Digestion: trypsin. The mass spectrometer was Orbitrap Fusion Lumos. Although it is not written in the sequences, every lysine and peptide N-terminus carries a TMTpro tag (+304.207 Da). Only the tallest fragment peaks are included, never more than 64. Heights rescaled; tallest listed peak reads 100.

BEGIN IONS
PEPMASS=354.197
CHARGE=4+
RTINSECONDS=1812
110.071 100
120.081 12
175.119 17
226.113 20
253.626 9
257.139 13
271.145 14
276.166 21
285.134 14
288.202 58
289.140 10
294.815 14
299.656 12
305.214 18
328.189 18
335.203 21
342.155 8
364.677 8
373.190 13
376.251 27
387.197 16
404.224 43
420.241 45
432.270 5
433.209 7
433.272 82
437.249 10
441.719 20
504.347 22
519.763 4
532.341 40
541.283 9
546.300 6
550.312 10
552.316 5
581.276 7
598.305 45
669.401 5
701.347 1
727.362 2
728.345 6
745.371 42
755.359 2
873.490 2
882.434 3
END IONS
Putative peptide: AGVHFGHQTR - 99%
PTMs: only the fixed ones | Calculated mass: 1412.7598 Da | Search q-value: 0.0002 | Measured neutral mass: 1412.759 Da | Residues the ladder does not order: none
Fragment ions:
110.071 imm H
120.081 imm F
175.119 y1
257.139 internal HF-28
271.145 y4^2+
276.166 y2
285.134 internal HF
294.815 y7^3+
299.656 y5^2+
305.214 cleaved tag
335.203 b4^2+
342.155 internal HFG
364.677 y6-17^2+
373.190 y6^2+
376.251 b1
387.197 y3-17
404.224 y3
433.209 y7-17^2+
433.272 b2
437.249 b6^2+
441.719 y7^2+
504.347 a3
519.763 y9^2+
532.341 b3
541.283 y4
581.276 y5-17
598.305 y5
669.401 b4
727.362 y6-18
728.345 y6-17
745.371 y6
873.490 b6
882.434 y7